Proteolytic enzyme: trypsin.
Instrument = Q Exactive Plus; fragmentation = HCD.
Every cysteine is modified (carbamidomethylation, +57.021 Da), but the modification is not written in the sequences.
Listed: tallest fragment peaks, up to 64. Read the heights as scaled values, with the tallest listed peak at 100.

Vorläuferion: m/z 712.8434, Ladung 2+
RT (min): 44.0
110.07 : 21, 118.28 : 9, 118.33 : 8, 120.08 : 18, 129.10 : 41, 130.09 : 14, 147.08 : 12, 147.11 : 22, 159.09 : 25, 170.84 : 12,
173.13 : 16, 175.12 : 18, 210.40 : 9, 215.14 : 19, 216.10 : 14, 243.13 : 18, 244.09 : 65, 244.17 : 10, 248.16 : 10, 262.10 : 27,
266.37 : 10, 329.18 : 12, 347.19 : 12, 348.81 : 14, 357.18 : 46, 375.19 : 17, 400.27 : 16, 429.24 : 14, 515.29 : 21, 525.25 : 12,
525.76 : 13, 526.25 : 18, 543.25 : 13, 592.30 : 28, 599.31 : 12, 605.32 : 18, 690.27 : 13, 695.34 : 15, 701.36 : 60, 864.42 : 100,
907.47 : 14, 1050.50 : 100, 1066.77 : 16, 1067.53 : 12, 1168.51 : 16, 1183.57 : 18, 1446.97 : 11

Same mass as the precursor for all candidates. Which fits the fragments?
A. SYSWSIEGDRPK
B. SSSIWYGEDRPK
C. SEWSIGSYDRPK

The answer is SSSIWYGEDRPK, option B.

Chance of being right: 99%
Peak identities:
  864.42 y7
  1050.50 y8
  244.09 b3-H2O
  701.36 y6
  357.18 b4-H2O
  129.10 y1-H2O
  262.10 b3
  159.09 immonium W
  147.11 y1
  515.29 y4
  375.19 b4
  400.27 y3
  130.09 y1-NH3
  525.76 y8++
  543.25 b5-H2O
  147.08 a2
  347.19 a4
  244.17 y2